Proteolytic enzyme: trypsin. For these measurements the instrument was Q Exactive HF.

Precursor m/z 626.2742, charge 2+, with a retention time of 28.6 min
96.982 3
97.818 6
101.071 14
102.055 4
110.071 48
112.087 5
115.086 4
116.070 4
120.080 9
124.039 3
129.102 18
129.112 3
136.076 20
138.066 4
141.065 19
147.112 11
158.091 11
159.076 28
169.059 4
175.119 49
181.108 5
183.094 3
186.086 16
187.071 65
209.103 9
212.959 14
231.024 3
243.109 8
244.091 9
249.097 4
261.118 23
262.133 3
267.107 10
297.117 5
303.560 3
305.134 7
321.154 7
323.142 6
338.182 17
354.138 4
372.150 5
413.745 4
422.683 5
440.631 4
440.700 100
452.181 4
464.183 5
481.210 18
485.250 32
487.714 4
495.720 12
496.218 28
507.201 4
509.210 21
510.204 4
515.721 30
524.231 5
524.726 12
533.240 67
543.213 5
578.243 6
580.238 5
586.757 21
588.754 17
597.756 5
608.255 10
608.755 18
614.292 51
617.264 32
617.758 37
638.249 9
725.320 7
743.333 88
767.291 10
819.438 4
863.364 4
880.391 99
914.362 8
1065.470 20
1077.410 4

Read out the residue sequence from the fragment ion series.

A neutral mass of 1250.534 Da follows from the precursor at m/z 626.2742 with charge 2+.

For the y series, read from the C-terminus and start from water plus a proton (19.018):
y1 175.119: +156.101 = R
y2 338.182: +163.063 = Y
y3 485.250: +147.068 = F
y4 614.292: +129.042 = E
y5 743.333: +129.041 = E
y6 880.391: +137.058 = H
y8 1065.470: +185.079 = a gap that fits A + N, or G + Q (order open)
The gap from the last y ion to the whole peptide (MH+) is 186.07, which corresponds to a gap that fits W, or A + D, or E + G (order open)

The b-ion series, read from the N-terminus, with a start of 1.007 (one proton):
b? 187.071: +186.064 = a gap that fits W, or A + D, or E + G (order open)
b? 244.091: +57.020 = G
b? 372.150: +128.059 = Q
b? 509.210: +137.060 = H
b? 638.249: +129.039 = E
b? 767.291: +129.042 = E
b? 914.362: +147.071 = F
The gap from the last b ion to the whole peptide (MH+, less water) is 319.17, which corresponds to a gap that fits R + Y (order open)

What the steps support is {186.064}GQHEEFYR; they leave the rest open.

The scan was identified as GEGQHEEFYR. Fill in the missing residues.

186.064 Da is GE, whose residues add up to 186.064.
Total: 1250.532 Da calculated, 1250.534 Da from the precursor.

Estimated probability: 0.99
Peak identities: 175.119 (y1), 338.182 (y2), 485.250 (y3), 614.292 (y4), 743.333 (y5), 880.391 (y6), 440.700 (y6++), 1065.470 (y8), 533.240 (y8++), 597.756 (y9++), 187.071 (b2), 244.091 (b3), 372.150 (b4), 509.210 (b5), 638.249 (b6), 767.291 (b7), 914.362 (b8), 158.091 (y1-NH3), 321.154 (y2-NH3), 725.320 (y5-H2O), 863.364 (y6-NH3), 495.720 (y7-H2O++), 496.218 (y7-NH3++), 524.231 (y8-H2O++), 524.726 (y8-NH3++), 588.754 (y9-H2O++), 169.059 (b2-H2O), 354.138 (b4-H2O), 159.076 (a2), 481.210 (a5), 617.264 (precursor-H2O++), 617.758 (precursor-NH3++), 186.086 (internal GQ), 249.097 (internal HE-H2O), 267.107 (internal HE), 101.071 (Imm-Q), 102.055 (Imm-E), 110.071 (Imm-H), 112.087 (Imm-R-NH3), 120.080 (Imm-F), 129.112 (Imm-R), 136.076 (Imm-Y)